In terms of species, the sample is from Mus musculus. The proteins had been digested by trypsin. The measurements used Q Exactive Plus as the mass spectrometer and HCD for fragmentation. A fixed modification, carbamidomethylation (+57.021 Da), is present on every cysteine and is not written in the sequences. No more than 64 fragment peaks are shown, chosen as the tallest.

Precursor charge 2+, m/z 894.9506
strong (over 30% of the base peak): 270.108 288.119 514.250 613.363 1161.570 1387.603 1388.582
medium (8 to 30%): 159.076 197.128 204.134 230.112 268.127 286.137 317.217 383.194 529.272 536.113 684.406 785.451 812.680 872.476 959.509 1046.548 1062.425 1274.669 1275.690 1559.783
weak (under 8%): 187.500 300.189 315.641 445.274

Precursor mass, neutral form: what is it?
1787.887 Da, obtained as 2 × (m/z − 1.00728).

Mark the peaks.
204.134 y2 +GK; 317.217 y3 +L; 445.274 y4 +Q; 613.363 y6 +PA; 684.406 y7 +A; 785.451 y8 +T; 872.476 y9 +S; 959.509 y10 +S; 1046.548 y11 +S; 1161.570 y12 +D; 1274.669 y13 +L; 1559.783 y16 +PST; 159.076 b2 +SA; 230.112 b3 +A; 300.189 y3-NH3; 268.127 int(PST-H2O); 286.137 int(PST); 514.250 int(PSTLD)

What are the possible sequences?
#1 SAAPSTLDSSSTAPAQLGK (prob. 0.99)